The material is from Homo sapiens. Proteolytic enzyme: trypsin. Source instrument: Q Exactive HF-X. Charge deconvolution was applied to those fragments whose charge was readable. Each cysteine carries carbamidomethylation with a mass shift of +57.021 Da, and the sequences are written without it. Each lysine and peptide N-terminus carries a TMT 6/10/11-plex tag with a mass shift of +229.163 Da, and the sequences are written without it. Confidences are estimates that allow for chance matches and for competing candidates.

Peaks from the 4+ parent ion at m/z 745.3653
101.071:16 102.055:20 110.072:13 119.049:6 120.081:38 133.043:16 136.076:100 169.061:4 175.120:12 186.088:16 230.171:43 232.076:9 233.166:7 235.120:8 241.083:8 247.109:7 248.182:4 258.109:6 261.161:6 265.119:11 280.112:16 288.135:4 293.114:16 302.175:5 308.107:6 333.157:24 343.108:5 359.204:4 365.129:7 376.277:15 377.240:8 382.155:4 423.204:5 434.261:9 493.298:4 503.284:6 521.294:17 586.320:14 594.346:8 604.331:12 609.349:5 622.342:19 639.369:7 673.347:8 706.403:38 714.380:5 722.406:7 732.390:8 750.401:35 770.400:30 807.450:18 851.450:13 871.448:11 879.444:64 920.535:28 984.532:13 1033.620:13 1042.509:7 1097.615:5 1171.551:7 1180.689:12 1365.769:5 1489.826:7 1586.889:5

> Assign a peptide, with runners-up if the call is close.
FGSTQEYEACFGQFILTPHIM(+15.99)TR (confidence 99%)

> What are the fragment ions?
y1 +R = 175.120 | y3 +M(+15.99)T = 423.204 | y5 +HI = 673.347 | y6 +P = 770.400 | y7 +T = 871.448 | y8 +L = 984.532 | y9 +I = 1097.615 | b1 +F = 377.240 | b2 +G = 434.261 | b3 +S = 521.294 | b4 +T = 622.342 | b5 +Q = 750.401 | b6 +E = 879.444 | b7 +Y = 1042.509 | b8 +E = 1171.551 | y3-CH4SO = 359.204 | y5-CH4SO = 609.349 | y6-CH4SO = 706.403 | y7-CH4SO = 807.450 | y8-CH4SO = 920.535 | y9-CH4SO = 1033.620 | y10-CH4SO = 1180.689 | y12-CH4SO = 1365.769 | b3-H2O = 503.284 | b4-H2O = 604.331 | b5-H2O = 732.390 | a3 = 493.298 | a4 = 594.346 | a5 = 722.406 | a6 = 851.450 | int(GQ) = 186.088 | int(AC) = 232.076 | int(FI-CO) = 233.166 | int(PH) = 235.120 | int(QE) = 258.109 | int(FI) = 261.161 | int(EY-CO) = 265.119 | int(CF-CO) = 280.112 | int(EY) = 293.114 | int(CF) = 308.107 | int(FGQ) = 333.157 | int(CFG) = 365.129 | imm(Q) = 101.071 | imm(E) = 102.055 | imm(H) = 110.072 | imm(F) = 120.081 | imm(C(cam)) = 133.043 | imm(Y) = 136.076 | whole tag = 230.171

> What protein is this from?
Multifunctional protein CAD (CAD, P27708), residues 2152 to 2174.

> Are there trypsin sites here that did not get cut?
Zero missed sites.